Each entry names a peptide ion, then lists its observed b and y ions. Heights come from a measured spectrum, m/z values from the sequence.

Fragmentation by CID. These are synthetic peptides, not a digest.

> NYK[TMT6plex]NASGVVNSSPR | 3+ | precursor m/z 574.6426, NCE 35
- (175.119, 0.094) "y1+"
- (272.172, 0.083) "y2+"
- (278.114, 0.062) "b2+"
- (280.643, 0.021) "y5++"
- (318.189, 0.073) "b3++"
- (330.177, 0.062) "y6++"
- (359.204, 0.156) "y3+"
- (375.211, 0.135) "b4++"
- (379.711, 0.062) "y7++"
- (408.222, 0.031) "y8++"
- (410.729, 0.594) "b5++"
- (446.236, 0.302) "y4+"
- (451.738, 0.094) "y9++"
- (454.245, 0.177) "b6++"
- (482.756, 0.104) "b7++"
- (487.257, 0.062) "y10++"
- (532.290, 0.708) "b8++"
- (544.278, 0.406) "y11++"
- (560.279, 0.927) "y5+"
- (581.825, 0.094) "b9++"
- (635.371, 0.146) "b3+"
- (638.846, 0.125) "b10++"
- (659.347, 1.000) "y6+"
- (682.362, 0.177) "b11++"
- (722.907, 0.292) "y12++"
- (725.878, 0.094) "b12++"
- (749.414, 0.052) "b4+"
- (758.416, 0.177) "y7+"
- (774.404, 0.458) "b13++"
- (804.439, 0.010) "y13++"
- (815.437, 0.562) "y8+"
- (820.451, 0.052) "b5+"
- (902.469, 0.823) "y9+"
- (907.484, 0.021) "b6+"
- (964.505, 0.021) "b7+"
- (973.506, 0.094) "y10+"
- (1063.573, 0.010) "b8+"
- (1087.549, 0.031) "y11+"

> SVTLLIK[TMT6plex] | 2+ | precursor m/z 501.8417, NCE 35
- (187.108, 0.010) "b2+"
- (288.155, 0.160) "b3+"
- (358.268, 0.010) "y4++"
- (376.276, 0.980) "y1+"
- (401.239, 0.330) "b4+"
- (408.791, 0.210) "y5++"
- (458.326, 0.190) "y6++"
- (489.360, 1.000) "y2+"
- (514.324, 0.350) "b5+"
- (602.444, 0.240) "y3+"
- (627.408, 0.590) "b6+"
- (715.528, 0.090) "y4+"
- (816.576, 0.020) "y5+"

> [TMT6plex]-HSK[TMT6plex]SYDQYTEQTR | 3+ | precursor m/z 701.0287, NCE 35
- (276.167, 0.021) "y2+"
- (367.229, 0.043) "b1+"
- (404.225, 0.064) "y3+"
- (406.263, 0.032) "b3++"
- (449.779, 0.032) "b4++"
- (454.261, 0.021) "b2+"
- (520.736, 0.011) "y8++"
- (531.311, 0.074) "b5++"
- (533.268, 0.032) "y4+"
- (588.824, 1.000) "b6++"
- (602.267, 0.032) "y9++"
- (634.315, 0.064) "y5+"
- (645.784, 0.032) "y10++"
- (652.854, 0.149) "b7++"
- (734.385, 0.106) "b8++"
- (784.909, 0.053) "b9++"
- (797.379, 0.043) "y6+"
- (811.519, 0.021) "b3+"
- (824.412, 0.064) "y11++"
- (849.430, 0.138) "b10++"
- (867.928, 0.245) "y12++"
- (913.460, 0.085) "b11++"
- (925.437, 0.330) "y7+"
- (963.984, 0.128) "b12++"
- (1040.464, 0.053) "y8+"
- (1176.641, 0.011) "b6+"
- (1203.528, 0.021) "y9+"
- (1290.560, 0.021) "y10+"

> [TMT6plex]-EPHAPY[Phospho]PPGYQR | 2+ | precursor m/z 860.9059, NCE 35
- (303.178, 0.010) "y2+"
- (359.213, 0.390) "b1+"
- (456.266, 0.030) "b2+"
- (466.241, 0.020) "y3+"
- (480.702, 0.010) "y7++"
- (502.726, 0.020) "b6++"
- (523.262, 0.010) "y4+"
- (529.229, 0.030) "y8++"
- (551.252, 0.020) "b7++"
- (564.747, 0.020) "y9++"
- (593.324, 0.290) "b3+"
- (599.778, 0.040) "b8++"
- (620.315, 0.040) "y5+"
- (628.289, 0.020) "b9++"
- (633.277, 0.030) "y10++"
- (664.362, 0.760) "b4+"
- (681.803, 0.140) "y11++"
- (709.821, 0.030) "b10++"
- (717.368, 0.360) "y6+"
- (761.414, 0.080) "b5+"
- (773.850, 0.180) "b11++"
- (960.398, 0.040) "y7+"
- (1004.444, 0.160) "b6+"
- (1057.450, 1.000) "y8+"
- (1101.497, 0.010) "b7+"
- (1128.487, 0.240) "y9+"
- (1198.550, 0.010) "b8+"
- (1255.571, 0.020) "b9+"
- (1265.546, 0.100) "y10+"
- (1362.599, 0.350) "y11+"
- (1418.634, 0.020) "b10+"
- (1546.693, 0.060) "b11+"

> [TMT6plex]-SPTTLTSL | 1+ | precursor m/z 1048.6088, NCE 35
- (317.202, 0.120) "b1+"
- (515.303, 0.170) "b3+"
- (616.350, 0.500) "b4+"
- (729.434, 1.000) "b5+"
- (732.414, 0.310) "y7+"
- (830.482, 0.900) "b6+"
- (917.514, 0.530) "b7+"

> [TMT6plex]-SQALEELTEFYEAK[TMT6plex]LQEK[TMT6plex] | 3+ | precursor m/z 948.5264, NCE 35
- (317.202, 0.100) "b1+"
- (376.276, 0.510) "y1+"
- (445.261, 0.300) "b2+"
- (505.318, 0.280) "y2+"
- (516.298, 0.470) "b3+"
- (552.363, 0.190) "y5++"
- (587.882, 0.770) "y6++"
- (629.382, 0.580) "b4+"
- (633.377, 0.450) "y3+"
- (652.403, 0.310) "y7++"
- (733.935, 0.390) "y8++"
- (746.461, 0.840) "y4+"
- (758.425, 0.830) "b5+"
- (807.469, 0.840) "y9++"
- (871.990, 0.350) "y10++"
- (887.467, 1.000) "b6+"
- (922.514, 0.390) "y11++"
- (979.056, 0.590) "y12++"
- (1000.551, 0.560) "b7+"
- (1043.577, 0.670) "y13++"
- (1049.559, 0.960) "b14++"
- (1101.599, 0.290) "b8+"
- (1103.719, 0.400) "y5+"
- (1106.101, 0.720) "b15++"
- (1108.099, 0.620) "y14++"
- (1164.641, 0.600) "y15++"
- (1170.130, 0.230) "b16++"
- (1174.756, 0.460) "y6+"
- (1200.159, 0.540) "y16++"
- (1230.641, 0.460) "b9+"
- (1234.652, 0.990) "b17++"
- (1264.188, 0.290) "y17++"
- (1303.799, 0.310) "y7+"
- (1377.710, 0.270) "b10+"
- (1466.862, 0.270) "y8+"
- (1540.773, 0.120) "b11+"
- (1613.930, 0.130) "y9+"
- (1669.816, 0.220) "b12+"
- (1740.853, 0.150) "b13+"
- (1742.973, 0.070) "y10+"
- (1844.021, 0.080) "y11+"
- (1957.105, 0.020) "y12+"

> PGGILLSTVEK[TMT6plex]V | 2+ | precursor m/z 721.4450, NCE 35
- (212.103, 0.030) "b3+"
- (325.187, 0.190) "b4+"
- (438.271, 0.260) "b5+"
- (475.344, 0.200) "y2+"
- (551.355, 0.360) "b6+"
- (604.387, 0.580) "y3+"
- (638.387, 0.100) "b7+"
- (644.408, 0.060) "y10++"
- (662.906, 0.680) "b11++"
- (672.919, 0.030) "y11++"
- (703.455, 0.510) "y4+"
- (739.435, 0.030) "b8+"
- (804.503, 0.370) "y5+"
- (838.503, 0.060) "b9+"
- (891.535, 1.000) "y6+"
- (967.546, 0.070) "b10+"
- (1004.619, 0.470) "y7+"
- (1117.703, 0.250) "y8+"
- (1287.808, 0.020) "y10+"

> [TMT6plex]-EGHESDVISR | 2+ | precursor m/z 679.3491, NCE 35
- (262.151, 0.010) "y2+"
- (295.169, 0.010) "y5++"
- (359.213, 0.140) "b1+"
- (375.235, 0.030) "y3+"
- (385.188, 0.030) "b5++"
- (416.234, 0.090) "b2+"
- (442.701, 0.490) "b6++"
- (471.736, 0.020) "y8++"
- (474.303, 1.000) "y4+"
- (492.235, 0.200) "b7++"
- (500.246, 0.020) "y9++"
- (548.777, 0.030) "b8++"
- (553.293, 0.140) "b3+"
- (589.330, 0.050) "y5+"
- (592.293, 0.120) "b9++"
- (682.336, 0.020) "b4+"
- (769.368, 0.050) "b5+"
- (805.405, 0.090) "y7+"
- (884.395, 0.840) "b6+"
- (942.464, 0.070) "y8+"
- (983.463, 0.140) "b7+"
- (999.485, 0.230) "y9+"
- (1096.547, 0.090) "b8+"
- (1183.579, 0.200) "b9+"

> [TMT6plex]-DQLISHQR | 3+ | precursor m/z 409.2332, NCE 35
- (264.138, 0.154) "y4++"
- (303.178, 0.154) "y2+"
- (320.680, 0.077) "y5++"
- (345.197, 0.077) "b1+"
- (440.236, 0.231) "y3+"
- (441.251, 0.077) "y7++"
- (473.256, 0.385) "b2+"
- (527.268, 1.000) "y4+"
- (586.340, 0.692) "b3+"
- (640.353, 0.154) "y5+"
- (699.424, 0.077) "b4+"